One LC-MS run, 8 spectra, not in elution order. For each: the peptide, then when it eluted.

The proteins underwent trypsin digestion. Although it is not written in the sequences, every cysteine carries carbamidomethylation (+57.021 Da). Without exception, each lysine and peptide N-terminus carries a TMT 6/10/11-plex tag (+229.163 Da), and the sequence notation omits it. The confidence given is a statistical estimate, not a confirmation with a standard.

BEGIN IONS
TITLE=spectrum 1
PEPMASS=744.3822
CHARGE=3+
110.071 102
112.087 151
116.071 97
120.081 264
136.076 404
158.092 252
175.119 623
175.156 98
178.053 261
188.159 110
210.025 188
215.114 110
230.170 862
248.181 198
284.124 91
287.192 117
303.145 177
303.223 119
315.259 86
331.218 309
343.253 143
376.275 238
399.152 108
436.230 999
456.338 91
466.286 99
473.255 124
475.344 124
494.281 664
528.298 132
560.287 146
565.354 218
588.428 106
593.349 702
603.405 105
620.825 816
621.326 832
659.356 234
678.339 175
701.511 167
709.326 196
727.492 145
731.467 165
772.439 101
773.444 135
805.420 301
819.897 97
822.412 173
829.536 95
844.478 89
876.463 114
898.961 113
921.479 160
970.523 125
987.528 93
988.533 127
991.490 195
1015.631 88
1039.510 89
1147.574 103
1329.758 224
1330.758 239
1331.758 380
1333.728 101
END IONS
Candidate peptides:
- TYVPADDYRVLGTDGFGR: 0.99
Matched peaks:
112.087: immonium R-NH3
120.081: immonium F
136.076: immonium Y
158.092: y1-NH3
175.119: y1
215.114: y2-NH3
230.170: intact tag
284.124: internal PAD
303.223: a1
331.218: b1
399.152: internal PADD
436.230: y4
466.286: a2
494.281: b2
565.354: a3
593.349: b3
620.825: y11++
621.326: y11++ 13C
678.339: y12++
709.326: y7
819.897: y15++
822.412: y8
876.463: b6
921.479: y9
991.490: b7
RT: 52.1 min

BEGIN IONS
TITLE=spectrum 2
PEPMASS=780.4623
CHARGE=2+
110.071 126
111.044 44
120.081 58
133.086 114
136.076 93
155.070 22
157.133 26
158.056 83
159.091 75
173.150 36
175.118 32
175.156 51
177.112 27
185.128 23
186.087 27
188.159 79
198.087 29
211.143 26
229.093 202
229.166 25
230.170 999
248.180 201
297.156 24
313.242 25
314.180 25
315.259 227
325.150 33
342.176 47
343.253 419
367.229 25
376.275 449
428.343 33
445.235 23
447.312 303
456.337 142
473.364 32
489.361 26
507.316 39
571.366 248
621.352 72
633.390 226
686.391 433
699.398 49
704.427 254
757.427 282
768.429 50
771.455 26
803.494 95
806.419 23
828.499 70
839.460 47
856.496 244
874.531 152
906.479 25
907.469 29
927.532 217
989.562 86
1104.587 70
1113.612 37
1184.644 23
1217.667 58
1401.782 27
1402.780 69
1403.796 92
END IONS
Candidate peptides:
- LIDDAVAWAK: 0.99
Matched peaks:
159.091: immonium W
230.170: intact tag
315.259: a1
343.253: b1
376.275: y1
428.343: a2
447.312: y2
456.337: b2
571.366: b3
633.390: y3
686.391: b4
704.427: y4
757.427: b5
771.455: p-H2O++
803.494: y5
828.499: a6
856.496: b6
874.531: y6
927.532: b7
989.562: y7
1104.587: y8
1113.612: b8
1184.644: b9
1217.667: y9
RT: 64.7 min

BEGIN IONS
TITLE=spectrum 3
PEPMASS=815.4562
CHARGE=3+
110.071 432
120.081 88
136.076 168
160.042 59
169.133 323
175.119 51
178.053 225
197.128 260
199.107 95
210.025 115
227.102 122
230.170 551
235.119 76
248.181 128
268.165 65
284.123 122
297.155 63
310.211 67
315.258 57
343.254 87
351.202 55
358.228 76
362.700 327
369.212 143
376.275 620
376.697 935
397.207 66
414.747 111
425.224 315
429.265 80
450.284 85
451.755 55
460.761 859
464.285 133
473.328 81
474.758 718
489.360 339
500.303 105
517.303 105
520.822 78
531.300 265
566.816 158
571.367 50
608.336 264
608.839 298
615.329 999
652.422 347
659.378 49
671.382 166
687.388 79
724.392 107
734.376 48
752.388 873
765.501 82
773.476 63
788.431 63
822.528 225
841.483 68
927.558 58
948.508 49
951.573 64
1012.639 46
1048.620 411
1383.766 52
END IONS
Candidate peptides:
- QAADHPVIATYPEGLYLK: 0.99
Matched peaks:
110.071: immonium H
136.076: immonium Y
169.133: internal PV-CO
197.128: internal PV
199.107: internal PE-CO
227.102: internal PE
230.170: intact tag
235.119: internal HP
284.123: internal PEG
310.211: internal PVI
358.228: b1
376.275: y1
376.697: b5++
397.207: internal PEGL
425.224: b6++
429.265: b2
474.758: b7++
489.360: y2
500.303: b3
531.300: b8++
566.816: b9++
608.336: b10-H2O++
608.839: b10-H2O++ 13C
615.329: b4
652.422: y3
724.392: a5
734.376: b5-H2O
752.388: b5
765.501: y4
822.528: y5
948.508: b7
951.573: y6
1048.620: y7
1383.766: y10
RT: 54.4 min

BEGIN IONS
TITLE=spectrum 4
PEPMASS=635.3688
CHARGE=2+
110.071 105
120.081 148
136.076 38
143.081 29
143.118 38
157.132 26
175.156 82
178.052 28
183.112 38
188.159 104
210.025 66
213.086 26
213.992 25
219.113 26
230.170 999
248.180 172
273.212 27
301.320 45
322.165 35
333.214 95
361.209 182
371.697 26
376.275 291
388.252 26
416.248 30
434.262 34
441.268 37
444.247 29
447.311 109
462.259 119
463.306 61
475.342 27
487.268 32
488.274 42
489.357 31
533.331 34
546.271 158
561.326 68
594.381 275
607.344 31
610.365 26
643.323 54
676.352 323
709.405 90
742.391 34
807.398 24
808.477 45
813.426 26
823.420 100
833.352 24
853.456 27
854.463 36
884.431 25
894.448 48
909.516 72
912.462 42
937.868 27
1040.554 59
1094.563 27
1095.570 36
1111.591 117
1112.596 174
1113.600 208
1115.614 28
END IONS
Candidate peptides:
- MTVDFAK: 0.99
Matched peaks:
120.081: immonium F
230.170: intact tag
333.214: a1
361.209: b1
376.275: y1
434.262: a2
444.247: b2-H2O
447.311: y2
462.259: b2
533.331: a3
561.326: b3
594.381: y3
676.352: b4
709.405: y4
808.477: y5
823.420: b5
894.448: b6
909.516: y6
RT: 50.6 min

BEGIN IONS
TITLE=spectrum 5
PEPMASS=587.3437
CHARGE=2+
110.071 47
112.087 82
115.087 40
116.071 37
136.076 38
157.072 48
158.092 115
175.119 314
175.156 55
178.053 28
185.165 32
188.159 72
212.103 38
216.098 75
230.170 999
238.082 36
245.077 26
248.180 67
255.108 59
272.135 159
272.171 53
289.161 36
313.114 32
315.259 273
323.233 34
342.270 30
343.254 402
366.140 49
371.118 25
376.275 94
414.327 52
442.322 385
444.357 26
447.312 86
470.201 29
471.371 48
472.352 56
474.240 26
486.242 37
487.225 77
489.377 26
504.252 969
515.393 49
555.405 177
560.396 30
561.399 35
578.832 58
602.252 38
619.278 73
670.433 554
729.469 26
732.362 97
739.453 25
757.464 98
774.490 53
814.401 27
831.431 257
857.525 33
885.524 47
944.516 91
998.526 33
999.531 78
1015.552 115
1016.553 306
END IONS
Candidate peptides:
- IVIDSQNR: 0.99
Matched peaks:
112.087: immonium R-NH3
158.092: y1-NH3
175.119: y1
216.098: internal SQ
230.170: intact tag
272.135: y2-NH3
289.161: y2
315.259: a1
343.254: b1
414.327: a2
442.322: b2
486.242: y4-H2O
487.225: y4-NH3
504.252: y4
555.405: b3
578.832: p-NH3++
602.252: y5-NH3
619.278: y5
670.433: b4
729.469: a5
732.362: y6
739.453: b5-H2O
757.464: b5
814.401: y7-NH3
831.431: y7
857.525: a6
885.524: b6
RT: 38.2 min

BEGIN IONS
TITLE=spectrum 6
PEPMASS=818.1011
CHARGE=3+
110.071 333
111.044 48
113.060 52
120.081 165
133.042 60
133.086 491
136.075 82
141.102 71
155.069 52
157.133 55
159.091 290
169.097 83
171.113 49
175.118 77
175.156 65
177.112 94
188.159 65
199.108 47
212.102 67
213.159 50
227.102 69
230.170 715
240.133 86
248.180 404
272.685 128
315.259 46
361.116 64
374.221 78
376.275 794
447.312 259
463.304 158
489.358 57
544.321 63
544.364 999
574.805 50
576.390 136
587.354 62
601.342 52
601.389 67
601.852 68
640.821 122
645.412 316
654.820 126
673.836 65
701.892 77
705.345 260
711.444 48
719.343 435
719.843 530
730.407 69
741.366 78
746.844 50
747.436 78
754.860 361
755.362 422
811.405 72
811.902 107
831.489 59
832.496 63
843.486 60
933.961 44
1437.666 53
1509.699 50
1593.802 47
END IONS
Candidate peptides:
- FVRDICQCEALWTPAK: 0.99
Matched peaks:
120.081: immonium F
133.042: immonium C(cam)
141.102: internal PA-CO
159.091: immonium W
169.097: internal PA
171.113: internal TP-CO
199.108: internal TP
230.170: intact tag
272.685: y3++
361.116: internal CEA
374.221: b4++
376.275: y1
447.312: y2
544.364: y3
574.805: b7++
645.412: y4
654.820: b8++
719.343: b9++
719.843: b9++ 13C
730.407: b4-NH3
747.436: b4
754.860: b10++
755.362: b10++ 13C
811.405: b11++
811.902: b11++ 13C
831.489: y5
832.496: y5 13C
843.486: b5-NH3
1437.666: b9
RT: 68.9 min

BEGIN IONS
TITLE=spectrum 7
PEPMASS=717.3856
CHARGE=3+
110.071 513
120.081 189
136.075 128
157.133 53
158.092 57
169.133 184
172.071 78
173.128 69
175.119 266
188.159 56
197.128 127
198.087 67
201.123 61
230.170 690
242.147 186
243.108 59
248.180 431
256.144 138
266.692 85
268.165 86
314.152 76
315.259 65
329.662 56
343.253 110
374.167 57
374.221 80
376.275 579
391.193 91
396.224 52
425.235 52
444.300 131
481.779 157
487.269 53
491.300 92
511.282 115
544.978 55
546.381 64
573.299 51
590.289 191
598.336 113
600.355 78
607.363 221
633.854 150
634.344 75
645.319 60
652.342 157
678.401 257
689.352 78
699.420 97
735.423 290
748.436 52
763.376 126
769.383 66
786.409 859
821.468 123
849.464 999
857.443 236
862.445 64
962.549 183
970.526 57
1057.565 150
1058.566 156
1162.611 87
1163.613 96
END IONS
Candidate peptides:
- LTYAGNLMSLAPVAQSER: 0.99
Matched peaks:
136.075: immonium Y
158.092: y1-NH3
169.133: internal PV-CO
172.071: internal GN
173.128: internal SL-CO
175.119: y1
197.128: internal PV
201.123: internal SL
230.170: intact tag
243.108: internal AGN
268.165: internal APV
315.259: a1
343.253: b1
374.167: y3-NH3
391.193: y3
396.224: internal PVAQ
444.300: b2
590.289: y5
607.363: b3
678.401: b4
689.352: y6
735.423: b5
769.383: y7-NH3
786.409: y7
821.468: a6
849.464: b6
857.443: y8
962.549: b7
970.526: y9
1057.565: y10
1058.566: y10 13C
1162.611: b9-H2O
1163.613: b9-H2O 13C
RT: 63.3 min

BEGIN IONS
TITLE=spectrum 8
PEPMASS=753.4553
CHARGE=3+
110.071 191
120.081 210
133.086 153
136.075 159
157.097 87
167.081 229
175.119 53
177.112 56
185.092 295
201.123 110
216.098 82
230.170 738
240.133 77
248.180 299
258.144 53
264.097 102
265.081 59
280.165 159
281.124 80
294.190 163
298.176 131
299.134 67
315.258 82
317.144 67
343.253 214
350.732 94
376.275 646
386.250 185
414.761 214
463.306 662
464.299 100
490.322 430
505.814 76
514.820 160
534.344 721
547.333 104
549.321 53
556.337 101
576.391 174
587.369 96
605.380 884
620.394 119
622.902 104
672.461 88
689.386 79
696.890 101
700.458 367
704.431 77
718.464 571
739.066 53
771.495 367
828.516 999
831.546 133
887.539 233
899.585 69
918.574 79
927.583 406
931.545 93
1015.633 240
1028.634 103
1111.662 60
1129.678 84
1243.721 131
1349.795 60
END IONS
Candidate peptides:
- IFPIAGVTTNPSIIAASK: 0.99
Matched peaks:
120.081: immonium F
157.097: internal GV
167.081: internal PS-H2O
185.092: internal PS
201.123: internal VT
216.098: internal TN
230.170: intact tag
240.133: internal GVT-H2O
258.144: internal GVT
280.165: internal PSI-H2O
281.124: internal NPS-H2O
294.190: y4-H2O++
298.176: internal PSI
299.134: internal NPS
315.258: a1
317.144: internal TTN
343.253: b1
350.732: y5-H2O++
376.275: y1
463.306: y2
490.322: b2
534.344: y3
556.337: y9-H2O++
587.369: b3
605.380: y4
672.461: a4
700.458: b4
718.464: y5
771.495: b5
828.516: b6
831.546: y6
899.585: a7
918.574: y7
927.583: b7
1015.633: y8
1028.634: b8
1111.662: b9-H2O
1129.678: b9
1243.721: b10
RT: 66.8 min